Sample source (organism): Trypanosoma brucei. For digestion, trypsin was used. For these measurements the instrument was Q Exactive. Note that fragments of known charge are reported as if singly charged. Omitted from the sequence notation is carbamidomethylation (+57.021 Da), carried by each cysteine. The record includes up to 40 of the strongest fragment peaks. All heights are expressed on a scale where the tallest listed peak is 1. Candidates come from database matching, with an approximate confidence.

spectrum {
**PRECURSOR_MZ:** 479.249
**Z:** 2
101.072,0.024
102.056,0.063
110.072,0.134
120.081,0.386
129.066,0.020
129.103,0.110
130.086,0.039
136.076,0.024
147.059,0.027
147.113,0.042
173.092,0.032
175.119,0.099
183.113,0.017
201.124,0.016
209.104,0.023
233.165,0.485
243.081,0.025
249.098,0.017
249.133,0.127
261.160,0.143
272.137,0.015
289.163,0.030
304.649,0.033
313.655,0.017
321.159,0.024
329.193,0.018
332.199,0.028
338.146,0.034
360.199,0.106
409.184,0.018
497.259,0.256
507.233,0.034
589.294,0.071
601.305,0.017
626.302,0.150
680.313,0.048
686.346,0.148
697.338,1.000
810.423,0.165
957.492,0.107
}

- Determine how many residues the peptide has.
  The peptide has 8 residues.

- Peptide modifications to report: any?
  Nope.

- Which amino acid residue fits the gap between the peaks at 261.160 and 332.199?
  The difference is 71.039, which corresponds to alanine (A), residue mass 71.037.

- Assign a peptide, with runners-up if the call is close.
  FIAEHANR
Posterior probability: 99%

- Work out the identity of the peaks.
  y6 (697.338), a2 (233.165), imm(F) (120.081), y4 (497.259), y7 (810.423), y5 (626.302), b2 (261.160), imm(H) (110.072), y4^2 (249.133), parent (957.492), y3 (360.199), y1 (175.119), imm(E) (102.056), y6-NH3 (680.313), internal-AEH (338.146), y5-H2O^2 (304.649), y2 (289.163), b3 (332.199), internal-HA (209.104), internal-AEHA (409.184), y5^2 (313.655), y2-NH3 (272.137)

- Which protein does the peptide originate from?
  Uncharacterized protein (Tb09.160.2130, Q38FI0), residues 178 to 185.